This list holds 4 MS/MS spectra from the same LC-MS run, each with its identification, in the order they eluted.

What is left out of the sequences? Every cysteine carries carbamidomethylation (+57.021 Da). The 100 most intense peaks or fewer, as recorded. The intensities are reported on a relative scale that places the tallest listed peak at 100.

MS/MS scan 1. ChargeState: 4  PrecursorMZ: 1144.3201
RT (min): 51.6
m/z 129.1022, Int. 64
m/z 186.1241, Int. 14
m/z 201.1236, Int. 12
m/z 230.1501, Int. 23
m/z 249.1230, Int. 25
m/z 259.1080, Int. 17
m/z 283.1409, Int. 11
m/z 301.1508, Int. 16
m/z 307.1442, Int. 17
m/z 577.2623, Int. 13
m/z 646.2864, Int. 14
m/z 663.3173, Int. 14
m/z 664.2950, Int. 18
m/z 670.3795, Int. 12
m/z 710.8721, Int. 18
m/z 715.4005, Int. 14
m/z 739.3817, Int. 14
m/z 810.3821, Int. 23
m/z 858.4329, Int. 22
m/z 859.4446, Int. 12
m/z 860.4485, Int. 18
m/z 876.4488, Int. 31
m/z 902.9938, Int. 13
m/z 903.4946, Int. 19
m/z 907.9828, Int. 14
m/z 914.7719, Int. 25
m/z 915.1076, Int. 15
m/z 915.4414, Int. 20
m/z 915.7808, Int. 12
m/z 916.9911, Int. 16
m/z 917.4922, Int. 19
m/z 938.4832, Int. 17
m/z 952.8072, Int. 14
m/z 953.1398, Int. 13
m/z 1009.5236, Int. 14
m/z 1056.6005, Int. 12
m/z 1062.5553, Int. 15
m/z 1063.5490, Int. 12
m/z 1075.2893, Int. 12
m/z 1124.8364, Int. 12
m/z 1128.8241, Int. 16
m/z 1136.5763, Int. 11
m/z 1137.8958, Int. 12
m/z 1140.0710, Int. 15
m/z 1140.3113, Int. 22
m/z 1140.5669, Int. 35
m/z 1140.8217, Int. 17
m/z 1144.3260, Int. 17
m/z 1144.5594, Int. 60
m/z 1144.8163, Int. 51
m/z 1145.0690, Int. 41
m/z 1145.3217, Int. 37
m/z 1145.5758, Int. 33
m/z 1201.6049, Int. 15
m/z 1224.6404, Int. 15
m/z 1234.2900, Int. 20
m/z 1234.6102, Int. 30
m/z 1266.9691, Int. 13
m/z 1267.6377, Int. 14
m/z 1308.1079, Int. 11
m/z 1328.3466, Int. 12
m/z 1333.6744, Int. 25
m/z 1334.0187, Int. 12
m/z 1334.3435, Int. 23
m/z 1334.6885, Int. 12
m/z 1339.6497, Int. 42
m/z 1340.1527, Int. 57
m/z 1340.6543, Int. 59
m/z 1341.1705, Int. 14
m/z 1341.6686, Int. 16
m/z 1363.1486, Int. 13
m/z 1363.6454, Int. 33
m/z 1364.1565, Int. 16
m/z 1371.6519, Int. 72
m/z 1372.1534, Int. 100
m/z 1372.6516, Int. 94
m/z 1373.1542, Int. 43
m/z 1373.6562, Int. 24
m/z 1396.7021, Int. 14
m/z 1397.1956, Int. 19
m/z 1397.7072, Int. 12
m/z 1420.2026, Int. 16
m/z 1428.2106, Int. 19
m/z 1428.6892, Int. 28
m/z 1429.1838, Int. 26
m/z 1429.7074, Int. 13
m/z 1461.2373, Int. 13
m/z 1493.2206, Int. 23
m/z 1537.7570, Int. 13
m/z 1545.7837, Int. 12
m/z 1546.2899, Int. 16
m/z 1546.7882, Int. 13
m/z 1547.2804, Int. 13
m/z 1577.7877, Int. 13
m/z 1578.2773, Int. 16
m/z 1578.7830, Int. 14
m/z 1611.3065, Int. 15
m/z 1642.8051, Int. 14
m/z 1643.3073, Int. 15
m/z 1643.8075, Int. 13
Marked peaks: y1-H2O = 129.1022; internal GK = 186.1241; internal SL = 201.1236; internal TK = 230.1501; a2 = 249.1230; b2-H2O = 259.1080; internal DGK = 301.1508; y2 = 307.1442; b5 = 577.2623; b6-H2O = 646.2864; y5 = 663.3173; b6 = 664.2950; b13^2 = 710.8721; b14^2 = 739.3817; y6 = 810.3821; b8-H2O = 858.4329; b16^2 = 860.4485; b8 = 876.4488; b17-H2O^2 = 907.9828; y22^3 = 914.7719; y22^3+i = 915.1076; y22^3+2i = 915.4414; y22^3+3i = 915.7808; b17^2 = 916.9911; b17^2+i = 917.4922; y7 = 938.4832; y8 = 1009.5236; b10 = 1062.5553; y37^4 = 1075.2893; y18^2 = 1136.5763; y28^3 = 1137.8958; parent-NH3^4 = 1140.0710; parent^4 = 1144.3260; y10 = 1224.6404; y22-CH4SO^2 = 1339.6497; y22-CH4SO^2+i = 1340.1527; y22-CH4SO^2+2i = 1340.6543; y22^2 = 1371.6519; y22^2+i = 1372.1534; y22^2+2i = 1372.6516; y22^2+3i = 1373.1542; y23^2 = 1428.2106; b27-H2O^2 = 1537.7570; y26-CH4SO^2 = 1545.7837; y26-CH4SO^2+i = 1546.2899; y26-CH4SO^2+2i = 1546.7882; y26-CH4SO^2+3i = 1547.2804; y26^2 = 1577.7877; y26^2+i = 1578.2773; y26^2+2i = 1578.7830
Matches:
1) EFDGKSLVSVTKEGLELPEDEEEKKKM(ox)EESKAKFENLCK - high, 99%

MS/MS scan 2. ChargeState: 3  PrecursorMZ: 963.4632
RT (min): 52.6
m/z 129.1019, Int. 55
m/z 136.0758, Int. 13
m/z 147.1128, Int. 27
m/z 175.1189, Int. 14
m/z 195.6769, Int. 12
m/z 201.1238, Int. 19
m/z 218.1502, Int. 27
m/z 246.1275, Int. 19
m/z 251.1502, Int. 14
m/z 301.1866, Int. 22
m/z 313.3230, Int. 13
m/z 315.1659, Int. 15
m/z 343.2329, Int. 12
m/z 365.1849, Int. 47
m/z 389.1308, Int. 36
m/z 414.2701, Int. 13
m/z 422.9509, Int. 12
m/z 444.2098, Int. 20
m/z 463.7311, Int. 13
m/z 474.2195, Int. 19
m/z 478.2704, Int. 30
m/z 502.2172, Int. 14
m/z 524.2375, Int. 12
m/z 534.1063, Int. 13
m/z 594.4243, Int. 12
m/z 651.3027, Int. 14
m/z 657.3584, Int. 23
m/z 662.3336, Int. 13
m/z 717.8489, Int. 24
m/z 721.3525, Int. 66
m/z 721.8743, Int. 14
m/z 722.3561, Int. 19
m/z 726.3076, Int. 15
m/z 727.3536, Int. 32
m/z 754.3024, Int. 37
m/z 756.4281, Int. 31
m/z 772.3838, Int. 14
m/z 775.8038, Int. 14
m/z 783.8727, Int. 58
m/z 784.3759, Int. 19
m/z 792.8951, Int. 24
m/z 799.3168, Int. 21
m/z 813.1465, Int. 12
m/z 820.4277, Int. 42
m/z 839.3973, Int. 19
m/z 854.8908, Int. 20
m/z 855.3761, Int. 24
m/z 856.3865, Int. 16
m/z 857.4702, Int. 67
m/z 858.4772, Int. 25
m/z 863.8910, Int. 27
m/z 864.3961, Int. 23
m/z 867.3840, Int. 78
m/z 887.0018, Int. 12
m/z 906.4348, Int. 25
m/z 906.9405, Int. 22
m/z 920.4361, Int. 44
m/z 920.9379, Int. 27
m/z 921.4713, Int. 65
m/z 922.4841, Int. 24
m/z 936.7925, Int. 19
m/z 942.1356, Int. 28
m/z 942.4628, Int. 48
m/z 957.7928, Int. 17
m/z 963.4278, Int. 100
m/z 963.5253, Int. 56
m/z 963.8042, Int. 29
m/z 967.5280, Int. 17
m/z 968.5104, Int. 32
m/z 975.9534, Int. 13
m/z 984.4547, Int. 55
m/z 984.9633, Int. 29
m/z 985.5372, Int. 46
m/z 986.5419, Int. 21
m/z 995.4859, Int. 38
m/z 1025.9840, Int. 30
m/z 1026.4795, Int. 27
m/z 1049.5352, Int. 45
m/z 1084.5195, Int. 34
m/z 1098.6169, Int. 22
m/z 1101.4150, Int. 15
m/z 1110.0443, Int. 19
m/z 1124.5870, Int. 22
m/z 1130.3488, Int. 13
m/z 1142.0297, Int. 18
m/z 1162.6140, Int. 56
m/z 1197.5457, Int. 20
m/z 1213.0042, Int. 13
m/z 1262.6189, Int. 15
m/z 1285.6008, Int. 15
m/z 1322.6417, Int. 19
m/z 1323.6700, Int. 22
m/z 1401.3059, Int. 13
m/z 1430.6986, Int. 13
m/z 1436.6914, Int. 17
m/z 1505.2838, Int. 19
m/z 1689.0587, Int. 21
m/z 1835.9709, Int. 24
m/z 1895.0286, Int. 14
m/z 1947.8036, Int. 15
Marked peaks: y1-H2O = 129.1019; y1 = 147.1128; y2-NH3 = 201.1238; y2 = 218.1502; internal HL = 251.1502; y3-CH4SO = 301.1866; internal TVN = 315.1659; y3 = 365.1849; b4 = 389.1308; y4-CH4SO = 414.2701; internal TVNE = 444.2098; a5 = 474.2195; y4 = 478.2704; b5 = 502.2172; y6-CH4SO = 657.3584; b12^2 = 662.3336; b13-H2O^2 = 717.8489; y6 = 721.3525; y6+i = 722.3561; a7 = 726.3076; b7 = 754.3024; y7-CH4SO = 756.4281; b14^2 = 783.8727; b14^2+i = 784.3759; y7 = 820.4277; b15-H2O^2 = 854.8908; b15-NH3^2 = 855.3761; y8-CH4SO = 857.4702; y8-CH4SO+i = 858.4772; b15^2 = 863.8910; b15^2+i = 864.3961; b8 = 867.3840; b16^2 = 920.4361; b16^2+i = 920.9379; y8 = 921.4713; parent-CH4SO^3 = 942.1356; parent-CH4SO^3+i = 942.4628; parent-NH3^3 = 957.7928; b17-NH3^2 = 975.9534; b17^2 = 984.4547; b17^2+i = 984.9633; y9-CH4SO = 985.5372; y9-CH4SO+i = 986.5419; b9 = 995.4859; b18-H2O^2 = 1025.9840; b18-H2O^2+i = 1026.4795; y9 = 1049.5352; b19^2 = 1084.5195; y10-CH4SO = 1098.6169; y10 = 1162.6140; b21-NH3^2 = 1197.5457; b22^2 = 1262.6189; y11 = 1322.6417; b12 = 1323.6700; y12 = 1436.6914
Matches:
1) GSEDIDHLKKAEENCLQTVNELM(ox)AK - high, 99%

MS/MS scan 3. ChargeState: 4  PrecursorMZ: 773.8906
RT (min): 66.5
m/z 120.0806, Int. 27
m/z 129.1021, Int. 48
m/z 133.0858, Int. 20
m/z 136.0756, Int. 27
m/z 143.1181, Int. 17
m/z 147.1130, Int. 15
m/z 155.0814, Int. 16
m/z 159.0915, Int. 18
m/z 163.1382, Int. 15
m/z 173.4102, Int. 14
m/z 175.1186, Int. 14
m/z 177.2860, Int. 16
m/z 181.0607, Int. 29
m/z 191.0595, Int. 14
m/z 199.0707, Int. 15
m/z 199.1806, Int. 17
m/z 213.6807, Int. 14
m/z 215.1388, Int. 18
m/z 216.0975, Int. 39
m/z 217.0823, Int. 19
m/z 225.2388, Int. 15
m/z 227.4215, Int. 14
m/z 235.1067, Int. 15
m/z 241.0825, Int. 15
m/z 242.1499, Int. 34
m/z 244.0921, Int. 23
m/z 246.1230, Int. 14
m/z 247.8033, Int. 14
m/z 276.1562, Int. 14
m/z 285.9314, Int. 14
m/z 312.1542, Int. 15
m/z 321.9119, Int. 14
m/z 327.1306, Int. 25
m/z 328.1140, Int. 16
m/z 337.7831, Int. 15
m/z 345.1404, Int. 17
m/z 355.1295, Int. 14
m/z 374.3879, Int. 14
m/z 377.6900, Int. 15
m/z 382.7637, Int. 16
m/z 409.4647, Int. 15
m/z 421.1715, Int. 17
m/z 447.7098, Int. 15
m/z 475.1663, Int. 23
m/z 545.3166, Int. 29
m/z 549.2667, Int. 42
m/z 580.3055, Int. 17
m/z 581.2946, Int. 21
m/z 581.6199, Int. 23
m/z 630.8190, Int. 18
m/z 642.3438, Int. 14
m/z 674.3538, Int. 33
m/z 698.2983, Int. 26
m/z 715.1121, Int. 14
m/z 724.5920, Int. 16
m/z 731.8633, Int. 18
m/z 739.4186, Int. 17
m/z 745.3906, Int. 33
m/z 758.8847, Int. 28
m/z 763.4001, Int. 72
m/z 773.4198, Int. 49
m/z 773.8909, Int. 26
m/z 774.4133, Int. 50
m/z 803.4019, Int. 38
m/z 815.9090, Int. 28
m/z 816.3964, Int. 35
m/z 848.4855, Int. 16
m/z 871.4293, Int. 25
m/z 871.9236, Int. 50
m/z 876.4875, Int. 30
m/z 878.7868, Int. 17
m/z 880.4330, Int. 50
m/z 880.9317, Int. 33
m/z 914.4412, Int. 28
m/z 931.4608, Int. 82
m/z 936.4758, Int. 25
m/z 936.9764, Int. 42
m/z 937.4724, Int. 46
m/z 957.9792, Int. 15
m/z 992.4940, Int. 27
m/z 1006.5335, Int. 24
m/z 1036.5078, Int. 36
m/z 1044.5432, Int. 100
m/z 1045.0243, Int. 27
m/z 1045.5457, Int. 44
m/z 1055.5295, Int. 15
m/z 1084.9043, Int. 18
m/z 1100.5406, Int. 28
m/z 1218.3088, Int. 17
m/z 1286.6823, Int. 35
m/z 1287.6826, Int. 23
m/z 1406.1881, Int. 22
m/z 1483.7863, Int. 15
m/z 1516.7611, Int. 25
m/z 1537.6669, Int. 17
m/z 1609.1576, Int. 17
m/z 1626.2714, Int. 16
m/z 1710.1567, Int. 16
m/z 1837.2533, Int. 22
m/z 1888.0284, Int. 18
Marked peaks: Imm-F = 120.0806; y1-H2O = 129.1021; y1 = 147.1130; b2 = 215.1388; internal ESQ-H2O = 327.1306; internal ESQ = 345.1404; internal DFSA = 421.1715; internal DTQ(deam)E = 475.1663; y4 = 545.3166; y5 = 674.3538; b7-H2O = 745.3906; y12^2 = 758.8847; b7 = 763.4001; parent^4 = 773.8909; y6 = 803.4019; y13^2 = 816.3964; a8 = 848.4855; y14-H2O^2 = 871.4293; y14-NH3^2 = 871.9236; b8 = 876.4875; y14^2 = 880.4330; y14^2+i = 880.9317; y7-NH3 = 914.4412; y7 = 931.4608; y15^2 = 936.9764; y15^2+i = 937.4724; y16-NH3^2 = 992.4940; y8 = 1044.5432; y8+i = 1045.5457; y10 = 1286.6823; y10+i = 1287.6826; y12 = 1516.7611
Matches:
1) LTKDFSALESQLQDTQ(deam)ELLQEENRQK - high, 98%

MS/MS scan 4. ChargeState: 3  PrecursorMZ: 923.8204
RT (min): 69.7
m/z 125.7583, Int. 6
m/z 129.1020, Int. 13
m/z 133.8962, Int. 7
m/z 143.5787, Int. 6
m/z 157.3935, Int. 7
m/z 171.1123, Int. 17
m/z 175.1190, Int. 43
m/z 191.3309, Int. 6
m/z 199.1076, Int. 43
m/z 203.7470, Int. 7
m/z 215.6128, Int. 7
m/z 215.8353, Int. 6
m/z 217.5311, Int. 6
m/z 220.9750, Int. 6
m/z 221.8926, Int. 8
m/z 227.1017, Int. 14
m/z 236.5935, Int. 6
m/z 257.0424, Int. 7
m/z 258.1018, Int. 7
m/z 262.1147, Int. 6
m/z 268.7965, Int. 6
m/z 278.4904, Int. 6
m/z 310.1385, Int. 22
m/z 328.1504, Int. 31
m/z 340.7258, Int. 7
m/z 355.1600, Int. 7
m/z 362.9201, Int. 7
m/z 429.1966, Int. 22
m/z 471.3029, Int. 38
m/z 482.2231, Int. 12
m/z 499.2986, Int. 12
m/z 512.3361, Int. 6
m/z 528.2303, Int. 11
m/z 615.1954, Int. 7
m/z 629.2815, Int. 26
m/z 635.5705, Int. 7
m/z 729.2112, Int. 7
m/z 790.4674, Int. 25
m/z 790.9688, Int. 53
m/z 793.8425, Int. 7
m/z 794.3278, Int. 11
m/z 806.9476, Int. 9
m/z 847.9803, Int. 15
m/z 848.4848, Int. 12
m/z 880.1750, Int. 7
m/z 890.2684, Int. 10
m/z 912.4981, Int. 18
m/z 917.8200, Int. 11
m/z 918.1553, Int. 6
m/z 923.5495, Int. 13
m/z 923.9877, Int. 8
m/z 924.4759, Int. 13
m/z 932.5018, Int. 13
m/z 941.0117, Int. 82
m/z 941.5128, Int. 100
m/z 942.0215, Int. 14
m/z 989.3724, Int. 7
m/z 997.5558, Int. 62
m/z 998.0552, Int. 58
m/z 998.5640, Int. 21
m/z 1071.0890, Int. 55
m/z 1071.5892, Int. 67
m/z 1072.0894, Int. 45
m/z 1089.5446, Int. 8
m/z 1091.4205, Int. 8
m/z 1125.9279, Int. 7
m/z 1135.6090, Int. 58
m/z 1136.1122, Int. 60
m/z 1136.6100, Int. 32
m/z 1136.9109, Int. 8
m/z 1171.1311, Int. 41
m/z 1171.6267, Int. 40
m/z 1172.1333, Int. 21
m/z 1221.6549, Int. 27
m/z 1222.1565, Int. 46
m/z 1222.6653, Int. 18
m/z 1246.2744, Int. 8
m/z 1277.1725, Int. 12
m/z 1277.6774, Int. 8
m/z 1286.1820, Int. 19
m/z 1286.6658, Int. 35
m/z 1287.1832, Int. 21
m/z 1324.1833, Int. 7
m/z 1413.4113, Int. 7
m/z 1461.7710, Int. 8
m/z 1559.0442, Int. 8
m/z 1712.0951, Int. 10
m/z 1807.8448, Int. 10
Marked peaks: a2 = 171.1123; y1 = 175.1190; b2 = 199.1076; internal PE = 227.1017; b3-H2O = 310.1385; b3 = 328.1504; b4 = 429.1966; y4 = 471.3029; b5-H2O = 482.2231; y8^2 = 499.2986; internal PETAE = 528.2303; b6 = 629.2815; y13^2 = 790.4674; y14^2 = 847.9803; y14^2+i = 848.4848; y15^2 = 912.4981; parent-H2O^3 = 917.8200; parent-H2O^3+i = 918.1553; y16-NH3^2 = 932.5018; y16^2 = 941.0117; y16^2+i = 941.5128; y16^2+2i = 942.0215; y17^2 = 997.5558; y17^2+i = 998.0552; y17^2+2i = 998.5640; y18^2 = 1071.0890; y18^2+i = 1071.5892; y18^2+2i = 1072.0894; y19^2 = 1135.6090; y19^2+i = 1136.1122; y19^2+2i = 1136.6100; y20^2 = 1171.1311; y20^2+i = 1171.6267; y20^2+2i = 1172.1333; y21^2 = 1221.6549; y21^2+i = 1222.1565; y21^2+2i = 1222.6653; y22-H2O^2 = 1277.1725; y22-H2O^2+i = 1277.6774; y22^2 = 1286.1820
Matches:
1) TPETAEFLGEDLLQVEQRLEPAKR - high, 99%

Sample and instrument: Source species: Homo sapiens. The sample: clinical group: histologically normal; time: fetal; material: ovary; extract: basic reversed-phase peptide fractionation; method: basic reversed-phase fractionation, LTQ Orbitrap Elite; fraction: 08. Enzyme: trypsin. The fragments were produced by HCD.